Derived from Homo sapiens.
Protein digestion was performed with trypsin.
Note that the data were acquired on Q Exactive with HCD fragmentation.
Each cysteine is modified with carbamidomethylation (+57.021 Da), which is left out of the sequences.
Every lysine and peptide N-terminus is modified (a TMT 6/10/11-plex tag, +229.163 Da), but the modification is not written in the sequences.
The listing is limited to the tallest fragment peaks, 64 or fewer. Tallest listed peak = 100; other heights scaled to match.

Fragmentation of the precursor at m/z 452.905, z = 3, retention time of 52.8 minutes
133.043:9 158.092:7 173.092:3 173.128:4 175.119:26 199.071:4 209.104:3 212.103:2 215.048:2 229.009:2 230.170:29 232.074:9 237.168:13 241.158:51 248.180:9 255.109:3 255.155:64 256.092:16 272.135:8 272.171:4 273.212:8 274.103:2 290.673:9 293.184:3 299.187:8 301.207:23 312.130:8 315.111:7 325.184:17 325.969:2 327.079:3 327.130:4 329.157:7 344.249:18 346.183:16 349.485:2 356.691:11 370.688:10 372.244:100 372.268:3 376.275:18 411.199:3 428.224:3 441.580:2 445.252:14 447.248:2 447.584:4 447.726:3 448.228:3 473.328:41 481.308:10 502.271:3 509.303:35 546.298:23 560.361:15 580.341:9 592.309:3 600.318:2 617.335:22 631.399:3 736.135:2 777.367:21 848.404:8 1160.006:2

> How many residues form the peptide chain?
The peptide is 11 residues long.

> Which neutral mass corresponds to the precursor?
Mass (neutral) 1355.693 Da, computed as (m/z − 1.00728) × 3.

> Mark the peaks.
175.119	y1+ +R
346.183	y3+ +GN
445.252	y4+ +V
546.298	y5+ +T
617.335	y6+ +A
777.367	y7+ +C
848.404	y8+ +A
301.207	b1+ +A
372.244	b2+ +A
509.303	b3+ +H
255.155	b3++
580.341	b4+ +A
290.673	b4++
370.688	b5++ +C
158.092	y1-NH3+
272.135	y2-NH3+
329.157	y3-NH3+
428.224	y4-NH3+
447.726	b7-H2O++
273.212	a1+
344.249	a2+
481.308	a3+
173.092	internal AT
209.104	internal AH
232.074	internal AC
133.043	immonium C(cam)
230.170	tag ion

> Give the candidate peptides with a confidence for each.
AAHACATVGNR
Confidence in the match: almost certain

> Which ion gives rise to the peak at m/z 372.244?
The peak at m/z 372.244 is assigned to b2+, which represents the first 2 residues (AA), charge 1+.

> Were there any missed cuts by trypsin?
Zero.

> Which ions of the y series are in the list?
y1, y3, y4, y5, y6, y7 and y8.

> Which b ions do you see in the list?
b1, b2, b3, b4 and b5.